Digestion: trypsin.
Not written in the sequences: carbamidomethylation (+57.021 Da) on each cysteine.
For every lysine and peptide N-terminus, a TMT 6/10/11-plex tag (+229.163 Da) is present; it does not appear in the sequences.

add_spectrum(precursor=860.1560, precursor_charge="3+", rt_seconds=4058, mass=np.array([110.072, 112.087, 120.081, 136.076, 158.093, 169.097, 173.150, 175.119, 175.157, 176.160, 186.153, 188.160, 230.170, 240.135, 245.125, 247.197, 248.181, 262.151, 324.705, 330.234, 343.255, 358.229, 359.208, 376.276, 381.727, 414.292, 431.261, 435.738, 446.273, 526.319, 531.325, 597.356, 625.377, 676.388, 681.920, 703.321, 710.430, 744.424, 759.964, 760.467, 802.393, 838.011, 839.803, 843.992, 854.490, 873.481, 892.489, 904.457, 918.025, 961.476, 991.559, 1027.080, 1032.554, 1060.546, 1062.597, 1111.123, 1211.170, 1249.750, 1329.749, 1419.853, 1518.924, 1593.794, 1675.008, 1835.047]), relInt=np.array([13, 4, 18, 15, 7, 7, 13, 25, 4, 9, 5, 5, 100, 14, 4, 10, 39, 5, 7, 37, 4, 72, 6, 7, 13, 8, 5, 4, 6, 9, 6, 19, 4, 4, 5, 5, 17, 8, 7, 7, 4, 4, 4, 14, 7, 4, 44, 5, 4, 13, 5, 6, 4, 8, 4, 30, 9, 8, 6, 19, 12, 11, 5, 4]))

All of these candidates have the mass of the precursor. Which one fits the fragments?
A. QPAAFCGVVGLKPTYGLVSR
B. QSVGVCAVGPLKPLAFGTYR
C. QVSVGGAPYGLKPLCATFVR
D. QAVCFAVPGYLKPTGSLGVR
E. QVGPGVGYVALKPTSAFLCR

Candidate A.

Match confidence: firm
Ions assigned: 230.170 (tag ion), 358.229 (b1+), 892.489 (y8+), 330.234 (a1+), 1111.123 (y19++), 175.119 (y1+), 1419.853 (y11+), 597.356 (b4+), 120.081 (immonium F), 710.430 (y11++), 136.076 (immonium Y), 843.992 (b12++), 240.135 (PAA internal), 961.476 (b7+), 1518.924 (y12+), 526.319 (b3+), 1060.546 (b8+), 1249.750 (y9+), 744.424 (b5+), 760.467 (y12++ isotope), 169.097 (PA internal), 854.490 (precursor-NH3+++), 759.964 (y12++), 158.093 (y1-NH3+), 1027.080 (y17++), 531.325 (y5+), 1675.008 (y14+), 991.559 (y16++), 262.151 (y2+), 904.457 (b6+), 681.920 (y10++), 918.025 (y15++), 838.011 (y14++), 625.377 (y9++), 1835.047 (y15+), 112.087 (immonium R-NH3), 1062.597 (y18++), 245.125 (y2-NH3+), 1032.554 (a8+)